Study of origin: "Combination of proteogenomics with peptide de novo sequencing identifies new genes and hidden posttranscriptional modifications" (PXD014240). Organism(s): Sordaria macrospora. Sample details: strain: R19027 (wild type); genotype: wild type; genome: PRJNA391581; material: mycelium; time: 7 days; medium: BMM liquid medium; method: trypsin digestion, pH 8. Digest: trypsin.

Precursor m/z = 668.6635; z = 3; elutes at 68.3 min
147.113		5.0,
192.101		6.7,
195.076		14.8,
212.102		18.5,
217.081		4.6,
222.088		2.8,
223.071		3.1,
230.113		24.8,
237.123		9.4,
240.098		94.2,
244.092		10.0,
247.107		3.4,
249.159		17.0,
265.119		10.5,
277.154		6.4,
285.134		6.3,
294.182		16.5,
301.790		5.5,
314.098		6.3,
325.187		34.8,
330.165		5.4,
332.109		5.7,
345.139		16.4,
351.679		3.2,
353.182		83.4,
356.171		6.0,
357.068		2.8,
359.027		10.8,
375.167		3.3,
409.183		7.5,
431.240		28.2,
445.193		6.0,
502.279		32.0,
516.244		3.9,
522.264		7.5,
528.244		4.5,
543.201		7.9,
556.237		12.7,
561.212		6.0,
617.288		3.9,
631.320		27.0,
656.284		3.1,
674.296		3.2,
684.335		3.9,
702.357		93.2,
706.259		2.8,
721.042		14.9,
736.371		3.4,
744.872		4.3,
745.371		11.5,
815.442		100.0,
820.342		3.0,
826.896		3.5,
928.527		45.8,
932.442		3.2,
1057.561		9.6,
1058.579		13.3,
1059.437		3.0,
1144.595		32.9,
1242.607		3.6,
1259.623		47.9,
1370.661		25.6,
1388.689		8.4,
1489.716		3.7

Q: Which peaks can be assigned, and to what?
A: y1 +K 147.113 | y2 +F 294.182 | y3 +H 431.240 | y4 +A 502.279 | y5 +E 631.320 | y6 +A 702.357 | y6^2 351.679 | y7 +I 815.442 | y8 +I 928.527 | y9 +E 1057.561 | y10 +S 1144.595 | y11 +D 1259.623 | y13^2 +TQ 744.872 | b2 +(pyro)-QQ 240.098 | b3 +L 353.182 | b4 +Y 516.244 | b5 +T 617.288 | y2-NH3 277.154 | y11-NH3 1242.607 | y12-NH3 1370.661 | b2-H2O 222.088 | b2-NH3 223.071 | b9-NH3 1059.437 | a2 212.102 | a3 325.187 | int(SE) 217.081 | int(TQ) 230.113 | int(YT-CO) 237.123 | int(QD) 244.092 | int(YT-H2O) 247.107 | int(YT) 265.119 | int(HF) 285.134 | int(DSE-H2O) 314.098 | int(SEI) 330.165 | int(DSE) 332.109 | int(TQD) 345.139 | int(AHF) 356.171 | int(AEAH) 409.183 | int(DSEI) 445.193

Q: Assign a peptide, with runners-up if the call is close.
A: (pyro)-QQLYTQDSEIIAEAHFK
ID confidence: 99%

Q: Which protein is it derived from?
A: Tetratricopeptide SHNi-TPR domain-containing protein (SMACR_07816, A0A8S8ZRA2), residues 290 to 306.

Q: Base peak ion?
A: The peak at m/z 815.442 belongs to y7, i.e. the last 7 residues (IAEAHFK), charge 1+.